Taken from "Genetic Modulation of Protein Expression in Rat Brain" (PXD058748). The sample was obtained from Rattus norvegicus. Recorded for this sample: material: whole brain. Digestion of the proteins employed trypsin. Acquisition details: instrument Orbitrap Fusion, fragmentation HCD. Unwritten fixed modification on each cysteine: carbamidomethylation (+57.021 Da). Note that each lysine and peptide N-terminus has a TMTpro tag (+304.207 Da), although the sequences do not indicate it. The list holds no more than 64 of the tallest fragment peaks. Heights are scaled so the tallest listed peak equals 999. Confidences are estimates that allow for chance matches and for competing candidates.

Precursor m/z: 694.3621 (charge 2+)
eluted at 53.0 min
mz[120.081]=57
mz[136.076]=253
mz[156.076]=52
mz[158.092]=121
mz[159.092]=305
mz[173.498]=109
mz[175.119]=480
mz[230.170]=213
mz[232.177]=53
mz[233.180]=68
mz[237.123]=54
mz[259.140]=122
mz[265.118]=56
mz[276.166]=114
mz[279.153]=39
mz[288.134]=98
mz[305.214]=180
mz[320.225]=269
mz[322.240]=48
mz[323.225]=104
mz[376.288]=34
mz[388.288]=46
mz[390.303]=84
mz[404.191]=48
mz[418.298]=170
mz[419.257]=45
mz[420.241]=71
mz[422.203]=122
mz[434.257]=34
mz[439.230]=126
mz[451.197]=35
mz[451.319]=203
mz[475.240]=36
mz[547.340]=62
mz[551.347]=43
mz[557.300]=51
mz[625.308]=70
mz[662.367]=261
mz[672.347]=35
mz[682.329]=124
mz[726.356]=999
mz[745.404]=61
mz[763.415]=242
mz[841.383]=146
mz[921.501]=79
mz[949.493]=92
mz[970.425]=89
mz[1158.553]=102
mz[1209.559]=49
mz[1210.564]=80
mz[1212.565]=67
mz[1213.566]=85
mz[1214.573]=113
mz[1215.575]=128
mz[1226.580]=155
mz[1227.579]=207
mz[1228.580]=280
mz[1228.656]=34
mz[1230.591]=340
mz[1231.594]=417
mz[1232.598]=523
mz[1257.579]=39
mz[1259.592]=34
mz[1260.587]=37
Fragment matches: immonium Y = 136.076 | y1-NH3 = 158.092 | immonium W = 159.092 | y1 = 175.119 | internal YT-CO = 237.123 | y2-NH3 = 259.140 | internal YT = 265.118 | y2 = 276.166 | internal TW = 288.134 | cleaved tag = 305.214 | a1 = 390.303 | b1 = 418.298 | y3-NH3 = 422.203 | y3 = 439.230 | internal TWY = 451.197 | b2 = 547.340 | y4 = 625.308 | b3 = 662.367 | y5 = 726.356 | b4-H2O = 745.404 | b4 = 763.415 | y6 = 841.383 | a5 = 921.501 | b5 = 949.493 | y7 = 970.425
Interpretation: LEDTWYTR
Chance of being right: 99%
Other contenders: none found
Modifications: only the fixed ones
Calculated mass: 1386.7104 Da
Mass error: -0.6 ppm
Matched intensity: 50%
Cleavages seen: 7 of 7
Species: Rattus norvegicus
Residues whose order the peaks leave open: none